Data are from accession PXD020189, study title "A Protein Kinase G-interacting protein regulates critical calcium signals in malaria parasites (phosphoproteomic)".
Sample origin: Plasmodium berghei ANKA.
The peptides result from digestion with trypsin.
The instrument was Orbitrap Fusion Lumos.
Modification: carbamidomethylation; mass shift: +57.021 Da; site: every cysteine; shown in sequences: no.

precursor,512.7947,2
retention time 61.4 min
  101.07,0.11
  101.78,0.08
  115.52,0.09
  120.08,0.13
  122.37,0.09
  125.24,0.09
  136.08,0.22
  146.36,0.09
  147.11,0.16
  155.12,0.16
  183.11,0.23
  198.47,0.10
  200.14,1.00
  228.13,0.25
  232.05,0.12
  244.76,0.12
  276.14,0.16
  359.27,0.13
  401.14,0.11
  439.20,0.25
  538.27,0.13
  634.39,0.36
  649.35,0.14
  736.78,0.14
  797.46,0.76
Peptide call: NLYFQVLK
Estimated confidence: confident, 98%
Chemical formula: C50H77N11O12 | Precursor error: -0.5 ppm | Matched intensity: 70% | Bond coverage: 5 of 7 | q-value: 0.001 | Source protein: Double C2-like domain-containing protein, putative (PBANKA_1457200, A0A509ASV2) | Species: Plasmodium berghei | Measured neutral mass: 1023.575 Da | Residues whose order the peaks leave open: N1-L2, V6-L7
Fragment annotation: immonium Q 101.07, immonium F 120.08, immonium Y 136.08, y1 147.11, a2 200.14, b2 228.13, int. FQ 276.14, y3 359.27, int. YFQ 439.20, b4 538.27, y5 634.39, y6 797.46